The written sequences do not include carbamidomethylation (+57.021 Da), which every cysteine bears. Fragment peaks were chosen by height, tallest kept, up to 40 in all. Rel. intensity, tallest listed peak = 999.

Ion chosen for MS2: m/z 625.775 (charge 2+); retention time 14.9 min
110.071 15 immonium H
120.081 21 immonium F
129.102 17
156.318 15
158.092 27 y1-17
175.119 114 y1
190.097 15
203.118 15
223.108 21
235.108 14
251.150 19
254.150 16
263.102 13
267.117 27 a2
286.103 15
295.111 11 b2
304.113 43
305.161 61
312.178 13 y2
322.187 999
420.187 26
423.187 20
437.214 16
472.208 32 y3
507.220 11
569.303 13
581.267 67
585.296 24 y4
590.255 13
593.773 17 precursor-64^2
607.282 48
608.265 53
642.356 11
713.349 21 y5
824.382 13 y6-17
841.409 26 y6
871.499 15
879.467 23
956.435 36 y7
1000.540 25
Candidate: M(ox)FDQQICHR
Confidence in the match: 99%
Modified residues: oxidation on M1
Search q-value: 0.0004
From protein: A-kinase anchor protein 13 (AKAP13, Q12802)
Residues: 1660-1668
Organism: Homo sapiens
Order taken from the database: M1-F2

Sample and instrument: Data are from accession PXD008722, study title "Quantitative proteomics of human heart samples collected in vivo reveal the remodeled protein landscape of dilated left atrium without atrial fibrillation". Origin (species): Homo sapiens. Sample details: material: right atrium biopsy; clinical group: mitral valve regurgitation; fraction: 11. The digestion used trypsin. Mass spectrometer: Q Exactive. Fragmentation method: HCD.